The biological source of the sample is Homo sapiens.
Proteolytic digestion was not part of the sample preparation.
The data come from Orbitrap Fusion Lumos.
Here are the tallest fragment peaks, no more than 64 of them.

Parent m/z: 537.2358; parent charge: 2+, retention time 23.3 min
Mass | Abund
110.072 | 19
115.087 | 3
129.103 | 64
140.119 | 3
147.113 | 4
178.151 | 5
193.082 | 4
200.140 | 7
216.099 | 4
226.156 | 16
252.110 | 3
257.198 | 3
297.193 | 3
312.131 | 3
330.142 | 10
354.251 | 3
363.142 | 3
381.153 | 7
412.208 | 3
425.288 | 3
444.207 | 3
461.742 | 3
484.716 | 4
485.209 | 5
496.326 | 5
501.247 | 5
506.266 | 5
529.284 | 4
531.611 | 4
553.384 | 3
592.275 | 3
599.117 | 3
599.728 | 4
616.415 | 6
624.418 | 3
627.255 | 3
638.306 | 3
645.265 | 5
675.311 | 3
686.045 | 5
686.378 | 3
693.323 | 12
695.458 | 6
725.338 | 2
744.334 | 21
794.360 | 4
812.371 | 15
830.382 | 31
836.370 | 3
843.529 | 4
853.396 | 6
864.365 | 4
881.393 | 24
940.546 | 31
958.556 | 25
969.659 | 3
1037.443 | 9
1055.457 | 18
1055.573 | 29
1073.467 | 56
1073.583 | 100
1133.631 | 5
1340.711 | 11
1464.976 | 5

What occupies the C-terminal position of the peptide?
Serine, symbol S.

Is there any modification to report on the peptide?
No, none.

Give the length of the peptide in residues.
9 amino acid residues.

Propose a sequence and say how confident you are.
* NEHTYVHSS (0.99)

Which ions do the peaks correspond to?
193.082 y2, 330.142 y3, 592.275 y5, 693.323 y6, 830.382 y7, 381.153 b3, 645.265 b5, 744.334 b6, 881.393 b7, 484.716 b8^2, 312.131 y3-18, 675.311 y6-18, 812.371 y7-18, 363.142 b3-18, 627.255 b5-18, 864.365 b7-17, 216.099 a2, 853.396 a7, 1073.467 p, 501.247 int. HTYV, 110.072 imm(H)